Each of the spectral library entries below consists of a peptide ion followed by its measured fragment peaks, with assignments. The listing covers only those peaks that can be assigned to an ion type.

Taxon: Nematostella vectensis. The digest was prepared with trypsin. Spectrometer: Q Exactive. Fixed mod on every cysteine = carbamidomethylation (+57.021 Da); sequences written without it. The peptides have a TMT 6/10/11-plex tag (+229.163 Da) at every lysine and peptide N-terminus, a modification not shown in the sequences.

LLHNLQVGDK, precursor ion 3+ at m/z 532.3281
101.071	5	imm(Q)
110.071	38	imm(H)
200.139	8	int(NL-28)
228.134	3	int(NL)
230.169	19	intact tag
242.149	2	int(LQ)
252.108	2	int(HN)
315.258	3	a1
343.253	12	b1
356.192	1	int(NLQ)
365.192	1	int(LHN)
376.275	28	y1
428.342	2	a2
456.337	34	b2
491.301	6	y2
548.322	40	y3
565.400	14	a3
593.395	65	b3
647.390	27	y4
679.443	7	a4
689.428	2	b4-18
707.438	100	b4
757.438	5	y5-18
758.422	9	y5-17
775.448	7	y5
792.527	11	a5
802.513	1	b5-18
820.522	28	b5
888.532	3	y6
920.586	2	a6
931.554	6	b6-17
948.580	8	b6
Certainty: secure, 99%